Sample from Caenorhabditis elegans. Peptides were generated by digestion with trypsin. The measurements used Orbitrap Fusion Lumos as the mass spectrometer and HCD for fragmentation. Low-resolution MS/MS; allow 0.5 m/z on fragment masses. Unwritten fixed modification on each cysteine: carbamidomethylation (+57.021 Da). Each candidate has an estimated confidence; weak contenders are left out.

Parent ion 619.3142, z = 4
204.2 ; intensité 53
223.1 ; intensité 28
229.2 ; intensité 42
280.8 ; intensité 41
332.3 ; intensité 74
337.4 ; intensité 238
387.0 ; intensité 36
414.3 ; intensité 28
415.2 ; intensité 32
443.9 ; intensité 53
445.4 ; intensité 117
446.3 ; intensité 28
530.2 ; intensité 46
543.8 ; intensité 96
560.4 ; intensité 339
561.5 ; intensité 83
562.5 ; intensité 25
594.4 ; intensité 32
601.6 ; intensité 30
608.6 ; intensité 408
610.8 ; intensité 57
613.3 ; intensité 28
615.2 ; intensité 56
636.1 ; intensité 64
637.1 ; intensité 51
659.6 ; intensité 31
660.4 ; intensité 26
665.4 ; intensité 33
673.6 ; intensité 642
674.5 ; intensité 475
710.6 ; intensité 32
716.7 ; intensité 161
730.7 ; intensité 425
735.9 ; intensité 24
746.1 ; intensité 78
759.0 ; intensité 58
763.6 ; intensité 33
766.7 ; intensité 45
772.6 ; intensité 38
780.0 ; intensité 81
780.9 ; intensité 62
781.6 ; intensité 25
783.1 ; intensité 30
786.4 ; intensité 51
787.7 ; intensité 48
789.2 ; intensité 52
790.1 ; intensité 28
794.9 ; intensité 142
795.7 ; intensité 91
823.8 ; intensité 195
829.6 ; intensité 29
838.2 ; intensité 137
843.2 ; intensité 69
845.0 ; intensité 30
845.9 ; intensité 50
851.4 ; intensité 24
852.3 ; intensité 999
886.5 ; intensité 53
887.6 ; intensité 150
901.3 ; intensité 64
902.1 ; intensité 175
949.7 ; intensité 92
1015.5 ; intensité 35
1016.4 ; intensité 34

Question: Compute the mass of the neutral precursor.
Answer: The m/z less the proton mass (1.00728), all multiplied by 4, is 2473.228 Da.

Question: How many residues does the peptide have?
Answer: Number of residues: 22.

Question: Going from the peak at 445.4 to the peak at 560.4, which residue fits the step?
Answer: Difference 115.0, in line with aspartate (D) (residue mass 115.0).

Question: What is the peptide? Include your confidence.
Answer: TREGNDLYHEMIEGGVIDLKGK
Estimated probability: 99%

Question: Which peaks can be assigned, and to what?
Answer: {"y2": 204.2, "y3": 332.3, "b6 2+ or y6 2+": 337.4, "y4": 445.4, "y4 13C": 446.3, "b9 2+": 543.8, "y5": 560.4, "y5 13C": 561.5, "b10 2+": 608.6, "y6": 673.6, "b12 2+": 730.7, "y14 2+": 763.6, "y7": 772.6, "b13 2+": 794.9, "b14 2+": 823.8, "y8": 829.6, "y15 2+": 845.0, "b15 2+": 852.3, "y9": 886.5}

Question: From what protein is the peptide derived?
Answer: ATP synthase subunit beta, mitochondrial (atp-2, P46561), residues 249 to 270.

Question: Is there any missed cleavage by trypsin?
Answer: 2 altogether: after R2 and K20.

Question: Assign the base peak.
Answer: The m/z 852.3 peak is b15 2+, meaning the first 15 residues (TREGNDLYHEMIEGG), charge 2+.